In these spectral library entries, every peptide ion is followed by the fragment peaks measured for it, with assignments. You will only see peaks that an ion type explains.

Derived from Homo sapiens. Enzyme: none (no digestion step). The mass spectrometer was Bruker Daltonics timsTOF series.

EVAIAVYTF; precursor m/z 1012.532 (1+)
BEGIN PEAKS
mz=355.231 int=7 [internal-VAIA]
mz=413.230 int=31 [b4]
mz=435.214 int=12 [internal-AVYT]
mz=456.281 int=11 [a5]
mz=466.257 int=21 [b5-H2O]
mz=484.270 int=100 [b5]
mz=511.251 int=15 [y4-H2O]
mz=583.338 int=53 [b6]
mz=713.382 int=9 [y6]
mz=746.401 int=24 [b7]
mz=847.447 int=14 [b8]
END PEAKS
Est. probability: 0.99

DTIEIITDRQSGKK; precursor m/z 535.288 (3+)
BEGIN PEAKS
mz=243.130 int=2 [internal-IE]
mz=312.154 int=5 [b3-H2O]
mz=441.198 int=2 [b4-H2O]
mz=529.281 int=5 [b9++]
mz=564.326 int=1 [y10-H2O++]
mz=572.292 int=4 [b5]
mz=629.343 int=2 [y11-NH3++]
mz=703.410 int=1 [y6]
mz=919.507 int=13 [y8]
mz=1032.570 int=37 [y9]
mz=1128.621 int=4 [y10-NH3]
mz=1145.657 int=38 [y10]
mz=1256.688 int=14 [y11-H2O]
mz=1274.703 int=100 [y11]
mz=1387.782 int=78 [y12]
END PEAKS
Est. probability: 0.99

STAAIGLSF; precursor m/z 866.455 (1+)
BEGIN PEAKS
mz=260.121 int=22 [b3]
mz=313.178 int=36 [internal-AAIG]
mz=331.157 int=100 [b4]
mz=355.227 int=14 [internal-AIGL]
mz=405.215 int=19 [y4-H2O]
mz=416.243 int=16 [a5]
mz=426.229 int=34 [b5-H2O]
mz=444.242 int=33 [b5]
mz=473.264 int=23 [a6]
mz=483.253 int=74 [b6-H2O]
mz=501.261 int=65 [b6]
mz=518.290 int=23 [y5-H2O]
mz=536.302 int=35 [y5]
mz=586.353 int=22 [a7]
mz=596.334 int=32 [b7-H2O]
mz=614.342 int=50 [b7]
mz=683.366 int=12 [b8-H2O]
mz=701.376 int=21 [b8]
mz=848.444 int=9 [p-H2O]
END PEAKS
Est. probability: 0.99